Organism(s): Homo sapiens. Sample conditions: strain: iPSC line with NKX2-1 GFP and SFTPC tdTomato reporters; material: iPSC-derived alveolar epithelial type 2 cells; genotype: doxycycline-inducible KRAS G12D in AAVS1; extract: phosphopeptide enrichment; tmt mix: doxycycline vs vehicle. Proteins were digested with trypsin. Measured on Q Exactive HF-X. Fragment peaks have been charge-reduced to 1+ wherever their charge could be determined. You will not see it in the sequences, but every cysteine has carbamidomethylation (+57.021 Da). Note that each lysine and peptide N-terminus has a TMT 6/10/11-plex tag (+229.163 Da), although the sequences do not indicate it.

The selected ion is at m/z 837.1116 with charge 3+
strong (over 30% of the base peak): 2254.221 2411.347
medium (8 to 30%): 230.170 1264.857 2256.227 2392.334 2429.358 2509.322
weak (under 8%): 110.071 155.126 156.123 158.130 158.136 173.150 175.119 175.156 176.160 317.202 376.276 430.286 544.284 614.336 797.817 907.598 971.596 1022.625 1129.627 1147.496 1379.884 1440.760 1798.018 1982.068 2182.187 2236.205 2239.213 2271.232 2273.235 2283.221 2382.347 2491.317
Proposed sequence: SLS(ph)DSESDDSKSKK
Match confidence: fair, 80%
Could also be: SLSDS(ph)ESDDSKSKK (speculative, 10%); none of these (speculative, 10%)
Same sequence; the site is what is uncertain.
From protein: Chromobox protein homolog 3 (CBX3, Q13185)
Position in protein: 93-106
Species: Homo sapiens
Precursor neutral mass: 2508.313 Da
Marked peaks (top candidate): 230.170 = tag ion | 1264.857 = y5 | 2509.322 = precursor | 1379.884 = y6 | 1798.018 = y10 | 614.336 = b4-98 | 317.202 = b1 | 376.276 = y1 | 1147.496 = b9-98 | 1982.068 = y12-98 | 430.286 = b2